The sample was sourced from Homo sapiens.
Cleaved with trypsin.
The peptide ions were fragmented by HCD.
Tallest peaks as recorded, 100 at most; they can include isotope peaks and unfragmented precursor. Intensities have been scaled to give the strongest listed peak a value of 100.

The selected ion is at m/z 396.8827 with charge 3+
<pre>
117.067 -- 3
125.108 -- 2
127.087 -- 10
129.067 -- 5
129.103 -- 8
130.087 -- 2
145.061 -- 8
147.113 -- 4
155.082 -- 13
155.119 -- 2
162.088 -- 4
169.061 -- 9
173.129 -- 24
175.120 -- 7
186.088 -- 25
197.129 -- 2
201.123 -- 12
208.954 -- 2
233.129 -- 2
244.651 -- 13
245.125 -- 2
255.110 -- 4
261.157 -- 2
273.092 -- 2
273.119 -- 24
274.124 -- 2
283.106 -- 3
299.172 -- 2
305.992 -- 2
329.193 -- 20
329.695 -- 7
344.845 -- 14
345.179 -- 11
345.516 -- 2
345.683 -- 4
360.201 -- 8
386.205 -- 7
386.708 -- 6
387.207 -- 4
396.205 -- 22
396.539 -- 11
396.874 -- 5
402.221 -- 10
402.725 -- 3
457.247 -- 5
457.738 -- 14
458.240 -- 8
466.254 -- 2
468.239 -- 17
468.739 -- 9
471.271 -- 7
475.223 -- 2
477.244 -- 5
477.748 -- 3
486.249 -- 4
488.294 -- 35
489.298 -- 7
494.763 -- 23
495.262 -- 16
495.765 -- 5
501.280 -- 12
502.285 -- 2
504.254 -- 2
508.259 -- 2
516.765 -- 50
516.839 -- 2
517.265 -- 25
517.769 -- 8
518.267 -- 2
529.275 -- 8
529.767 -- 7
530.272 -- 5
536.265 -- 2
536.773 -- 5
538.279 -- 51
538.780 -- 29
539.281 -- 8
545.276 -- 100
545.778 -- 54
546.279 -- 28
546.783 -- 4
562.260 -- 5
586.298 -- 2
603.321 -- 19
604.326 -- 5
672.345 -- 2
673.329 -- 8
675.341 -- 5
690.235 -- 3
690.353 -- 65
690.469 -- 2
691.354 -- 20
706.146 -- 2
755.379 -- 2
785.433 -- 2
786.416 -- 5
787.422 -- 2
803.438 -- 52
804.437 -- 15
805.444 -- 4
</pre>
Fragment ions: 117.067 [internal SG-28]; 129.103 [y(1)-18]; 130.087 [y(1)-17]; 145.061 [internal SG]; 147.113 [y(1)]; 173.129 [a(2)]; 186.088 [internal GQ]; 201.123 [b(2)]; 244.651 [y(4)^2]; 255.110 [internal SGQ-18]; 261.157 [y(2)]; 273.119 [internal SGQ]; 274.124 [internal SGQ 13C]; 299.172 [internal GQL]; 386.205 [b(4)]; 387.207 [b(4) 13C]; 402.221 [y(7)^2]; 402.725 [y(7)^2 13C]; 457.247 [y(8)-18^2]; 457.738 [y(8)-17^2]; 458.240 [y(8)-17^2 13C]; 466.254 [y(8)^2]; 471.271 [y(4)-17]; 486.249 [y(9)-17^2]; 488.294 [y(4)]; 489.298 [y(4) 13C]; 494.763 [y(9)^2]; 495.262 [y(9)^2 13C]; 495.765 [y(9)^2 13C2]; 529.275 [y(10)-18^2]; 529.767 [y(10)-17^2]; 530.272 [y(10)-17^2 13C]; 538.279 [y(10)^2]; 538.780 [y(10)^2 13C]; 539.281 [y(10)^2 13C2]; 586.298 [y(5)-17]; 603.321 [y(5)]; 604.326 [y(5) 13C]; 672.345 [y(6)-18]; 673.329 [y(6)-17]; 690.353 [y(6)]; 691.354 [y(6) 13C]; 785.433 [y(7)-18]; 786.416 [y(7)-17]; 787.422 [y(7)-17 13C]; 803.438 [y(7)]; 804.437 [y(7) 13C]; 805.444 [y(7) 13C2]
Top candidate: LSGQLSDARNK
How sure: high
Competing matches: none
Mods: none
Chemical formula: C48H85N17O18
Calculated monoisotopic mass: 1187.6258 Da
Precursor mass error: +0.4 ppm
Organism: Homo sapiens
Measured neutral mass: 1187.626 Da
Stretches of unproven order: A8-R9